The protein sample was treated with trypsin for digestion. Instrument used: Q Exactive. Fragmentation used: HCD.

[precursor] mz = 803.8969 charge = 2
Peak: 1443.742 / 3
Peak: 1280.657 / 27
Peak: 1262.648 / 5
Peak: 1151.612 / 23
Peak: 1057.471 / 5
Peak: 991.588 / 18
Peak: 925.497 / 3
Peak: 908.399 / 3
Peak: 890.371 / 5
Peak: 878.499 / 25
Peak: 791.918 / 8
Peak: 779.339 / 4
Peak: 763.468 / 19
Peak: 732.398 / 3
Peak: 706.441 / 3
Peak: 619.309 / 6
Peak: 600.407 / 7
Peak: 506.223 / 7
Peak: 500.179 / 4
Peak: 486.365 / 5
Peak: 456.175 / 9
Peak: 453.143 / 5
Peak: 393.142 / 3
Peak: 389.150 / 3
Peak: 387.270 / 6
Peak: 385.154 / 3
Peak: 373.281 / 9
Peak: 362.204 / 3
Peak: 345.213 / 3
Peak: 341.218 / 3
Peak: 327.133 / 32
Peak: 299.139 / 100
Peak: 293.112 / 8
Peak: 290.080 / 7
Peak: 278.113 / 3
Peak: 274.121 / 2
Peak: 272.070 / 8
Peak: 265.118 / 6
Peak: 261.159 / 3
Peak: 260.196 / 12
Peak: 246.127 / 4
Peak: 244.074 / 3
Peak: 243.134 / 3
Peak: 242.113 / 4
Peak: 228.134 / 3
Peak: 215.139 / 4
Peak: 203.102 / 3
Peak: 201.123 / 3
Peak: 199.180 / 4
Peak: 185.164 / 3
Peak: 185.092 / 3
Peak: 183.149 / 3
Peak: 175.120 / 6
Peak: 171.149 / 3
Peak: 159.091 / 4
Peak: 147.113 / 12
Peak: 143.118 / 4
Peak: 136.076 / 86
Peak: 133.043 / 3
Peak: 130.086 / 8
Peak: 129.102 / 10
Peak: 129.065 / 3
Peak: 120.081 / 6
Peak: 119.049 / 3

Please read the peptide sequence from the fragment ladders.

The uncharged mass of the precursor at m/z 803.8969 (2+) is 1605.779 Da.

From the C-terminus, the y series, with water plus one proton (19.018) as its origin:
y1 147.113: +128.095 = K
y2 260.196: +113.083 = L/I
y3 373.281: +113.085 = L/I
y4 486.365: +113.084 = L/I
y5 600.407: +114.042 = N
y6 763.468: +163.061 = Y
y7 878.499: +115.031 = D
y8 991.588: +113.089 = L/I
y9 1151.612: +160.024 = C(+57.02)
y10 1280.657: +129.045 = E
Final y -> MH+: 326.13 = tentatively Y + Y

b series, N-terminal end first, starting from the mass of a proton (1.007):
b2 327.133: +326.126 = tentatively Y + Y
b3 456.175: +129.042 = E

Reading, N- to C-terminus: [326.126]EC[Carbamidomethyl]LDYNLLLK (unresolved stretches are given as masses). Read L as L or I.

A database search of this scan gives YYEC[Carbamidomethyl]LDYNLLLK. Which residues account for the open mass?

326.126 Da is YY, whose residues add up to 326.127.
Peptide mass: 1605.775 Da (calculated).

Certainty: almost certain
Marked peaks: y_1 147.113, y_2 260.196, y_3 373.281, y_4 486.365, y_5 600.407, y_6 763.468, y_7 878.499, y_8 991.588, y_9 1151.612, y_10 1280.657, b_2 327.133, b_3 456.175, y_1-18 129.102, y_1-17 130.086, y_10-18 1262.648, a_2 299.139, internal NL 228.134, internal C[Carbamidomethyl]L-28 246.127, internal YE-28 265.118, internal EC[Carbamidomethyl]-18 272.070, internal C[Carbamidomethyl]L 274.121, internal YN 278.113, internal EC[Carbamidomethyl] 290.080, internal YE 293.112, internal NLL 341.218, internal C[Carbamidomethyl]LD 389.150, internal DYN 393.142, internal YEC[Carbamidomethyl] 453.143, internal LDYN 506.223, Imm-C(cam) 133.043, Imm-Y 136.076